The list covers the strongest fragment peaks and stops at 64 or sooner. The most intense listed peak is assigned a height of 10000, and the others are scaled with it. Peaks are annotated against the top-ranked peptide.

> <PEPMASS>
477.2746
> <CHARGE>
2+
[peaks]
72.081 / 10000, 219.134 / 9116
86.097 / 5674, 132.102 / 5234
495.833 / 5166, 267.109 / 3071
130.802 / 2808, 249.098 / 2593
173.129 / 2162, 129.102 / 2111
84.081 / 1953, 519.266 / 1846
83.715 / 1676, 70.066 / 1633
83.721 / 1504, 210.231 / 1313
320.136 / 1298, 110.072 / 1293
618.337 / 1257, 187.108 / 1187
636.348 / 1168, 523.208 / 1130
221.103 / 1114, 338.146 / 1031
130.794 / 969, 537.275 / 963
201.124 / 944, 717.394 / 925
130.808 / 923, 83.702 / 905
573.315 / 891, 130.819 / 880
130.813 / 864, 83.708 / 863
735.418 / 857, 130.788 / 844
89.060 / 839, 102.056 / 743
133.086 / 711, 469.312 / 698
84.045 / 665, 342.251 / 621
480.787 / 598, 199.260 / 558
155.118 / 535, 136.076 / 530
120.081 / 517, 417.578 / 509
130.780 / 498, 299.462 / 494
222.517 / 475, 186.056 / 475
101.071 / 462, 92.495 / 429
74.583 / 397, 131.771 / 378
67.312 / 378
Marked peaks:
72.081 → imm(V)
219.134 → y2
86.097 → imm(L/I)
132.102 → y1
267.109 → b2
249.098 → b2-H2O
84.081 → imm(K-NH3)
519.266 → b5-H2O
320.136 → b3-H2O
110.072 → imm(H)
618.337 → b6-H2O
187.108 → VS internal
636.348 → b6
338.146 → b3
537.275 → b5
201.124 → y2-H2O
735.418 → b7
102.056 → a1
84.045 → imm(E-H2O)
Top candidate: EHAKAVVSL
Assignment confidence: 0.99
Mods: none
Molecular formula: C42H72N12O13
Theoretical neutral mass: 952.5342 Da
Cleavages seen: 6 of 8
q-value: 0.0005
Source protein: Coiled-coil alpha-helical rod protein 1 (CCHCR1, Q8TD31)
Residues: 629-637
Protein's organism: Homo sapiens

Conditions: The analysed material came from Homo sapiens. Sample details: material: leukemic blasts; clinical group: acute myeloid leukemia; extract: MHC class I peptides. Keep in mind that nobody digested this sample with a protease before measuring it. Spectrometer: Q Exactive HF.